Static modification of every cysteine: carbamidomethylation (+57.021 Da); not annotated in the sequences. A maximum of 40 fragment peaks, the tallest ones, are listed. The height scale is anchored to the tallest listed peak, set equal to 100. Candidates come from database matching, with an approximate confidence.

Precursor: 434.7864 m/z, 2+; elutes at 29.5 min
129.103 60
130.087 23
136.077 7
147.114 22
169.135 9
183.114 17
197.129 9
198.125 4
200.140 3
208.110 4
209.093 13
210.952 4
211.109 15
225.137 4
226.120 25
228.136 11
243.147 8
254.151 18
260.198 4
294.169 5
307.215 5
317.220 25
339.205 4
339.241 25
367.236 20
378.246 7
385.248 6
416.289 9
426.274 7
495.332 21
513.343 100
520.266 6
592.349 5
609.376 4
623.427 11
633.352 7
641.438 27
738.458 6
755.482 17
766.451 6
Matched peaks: 147.114 y1; 260.198 y2; 317.220 y3; 416.289 y4; 513.343 y5; 641.438 y6; 755.482 y7; 378.246 y7^2; 228.136 b2; 609.376 b6; 129.103 y1-H2O; 130.087 y1-NH3; 738.458 y7-NH3; 211.109 b2-NH3; 339.205 b3-NH3; 592.349 b6-NH3; 200.140 a2; 426.274 precursor-NH3^2; 169.135 PV-CO internal; 197.129 PV internal; 243.147 NK internal; 254.151 PVG internal; 367.236 PVGL internal
Sequence: LNKPVGLK
Conf.: near certain
Formula: C40H73N11O10; Precursor mass error: +4.7 ppm; Backbone bonds with an ion: 7 of 7; Species: Homo sapiens

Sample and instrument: The sample was taken from Homo sapiens. The experiment used HCD for fragmentation.